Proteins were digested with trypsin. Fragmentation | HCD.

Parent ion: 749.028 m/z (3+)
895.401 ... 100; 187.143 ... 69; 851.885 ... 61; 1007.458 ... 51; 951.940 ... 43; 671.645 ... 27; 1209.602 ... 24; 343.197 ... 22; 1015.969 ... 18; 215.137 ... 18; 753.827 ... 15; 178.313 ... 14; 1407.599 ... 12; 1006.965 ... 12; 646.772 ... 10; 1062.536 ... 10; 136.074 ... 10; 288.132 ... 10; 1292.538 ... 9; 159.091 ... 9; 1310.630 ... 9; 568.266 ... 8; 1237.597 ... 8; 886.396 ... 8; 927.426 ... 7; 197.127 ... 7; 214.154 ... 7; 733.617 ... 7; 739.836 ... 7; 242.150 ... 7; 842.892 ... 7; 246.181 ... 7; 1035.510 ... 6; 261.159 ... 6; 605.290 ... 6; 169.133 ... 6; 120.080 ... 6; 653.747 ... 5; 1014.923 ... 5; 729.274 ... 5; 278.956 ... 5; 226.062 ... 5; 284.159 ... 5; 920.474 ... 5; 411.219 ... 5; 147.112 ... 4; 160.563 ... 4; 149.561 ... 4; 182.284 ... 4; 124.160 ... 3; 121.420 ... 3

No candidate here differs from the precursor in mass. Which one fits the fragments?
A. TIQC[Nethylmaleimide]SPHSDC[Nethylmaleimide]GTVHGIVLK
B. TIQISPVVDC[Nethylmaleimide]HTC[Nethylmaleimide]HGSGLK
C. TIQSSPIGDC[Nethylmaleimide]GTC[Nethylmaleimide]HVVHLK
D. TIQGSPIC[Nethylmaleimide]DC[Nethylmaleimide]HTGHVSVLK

B, TIQISPVVDC[Nethylmaleimide]HTC[Nethylmaleimide]HGSGLK.

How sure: high, 99%
Assignments:
895.401  y15^2+
187.143  a2
851.885  y14^2+
1007.458  y17-17^2+
951.940  y16^2+
343.197  b3
1015.969  y17^2+
215.137  b2
753.827  y12^2+
1407.599  y11
1006.965  y17-18^2+
646.772  y10^2+
1292.538  y10
886.396  y15-18^2+
927.426  y8
197.127  b2-18
214.154  internal IQ-28
242.150  internal IQ
842.892  y14-18^2+
284.159  internal SPV
411.219  internal PVVD
147.112  y1